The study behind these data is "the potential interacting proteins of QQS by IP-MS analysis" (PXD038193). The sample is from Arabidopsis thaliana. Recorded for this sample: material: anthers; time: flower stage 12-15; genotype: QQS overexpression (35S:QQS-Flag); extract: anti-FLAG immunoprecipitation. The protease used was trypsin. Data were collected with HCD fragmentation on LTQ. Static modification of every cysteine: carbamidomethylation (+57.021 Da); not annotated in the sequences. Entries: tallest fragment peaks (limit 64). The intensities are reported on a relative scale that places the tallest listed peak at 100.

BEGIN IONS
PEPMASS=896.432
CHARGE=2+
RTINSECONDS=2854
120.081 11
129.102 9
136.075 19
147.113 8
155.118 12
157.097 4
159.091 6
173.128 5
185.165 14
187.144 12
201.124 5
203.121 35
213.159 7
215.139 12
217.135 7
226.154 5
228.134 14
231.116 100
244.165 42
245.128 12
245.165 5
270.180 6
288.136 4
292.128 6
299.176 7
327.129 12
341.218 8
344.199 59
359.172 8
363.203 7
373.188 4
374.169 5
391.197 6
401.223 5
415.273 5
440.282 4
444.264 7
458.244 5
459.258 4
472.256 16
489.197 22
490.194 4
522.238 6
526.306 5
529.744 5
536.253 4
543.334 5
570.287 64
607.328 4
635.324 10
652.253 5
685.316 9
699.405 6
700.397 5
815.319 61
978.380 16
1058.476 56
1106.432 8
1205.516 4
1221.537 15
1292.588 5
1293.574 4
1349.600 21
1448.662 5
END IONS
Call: VMLVGAYPFEDPNDPK
ID confidence: 0.99
Other contenders: nothing close
Mods: none
Elemental formula: C82H122N18O25S
Bonds covered: 10 of 15
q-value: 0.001
Specificity: one end was not made by the enzyme
Order not fixed by the main ion series: V1-M2, P8-E10, P12-D14
Fragment matches: F immonium (120.081), y(1)-H2O (129.102), Y immonium (136.075), y(1) (147.113), int(VG) (157.097), int(LV-CO) (185.165), a(2) (203.121), int(LV) (213.159), int(PF-CO) (217.135), y(2)-H2O (226.154), int(VGA) (228.134), b(2) (231.116), y(2) (244.165), int(PF) (245.128), int(LVG) (270.180), int(GAY) (292.128), int(DPN) (327.129), int(LVGA) (341.218), b(3) (344.199), int(PFE) (374.169), int(VGAY) (391.197), int(MLVG) (401.223), int(PFED) (489.197), y(9) 2+ (529.744), y(5) (570.287), y(6) (685.316), y(9) (1058.476), y(10) (1221.537), y(11) (1292.588), y(12) (1349.600), y(13) (1448.662)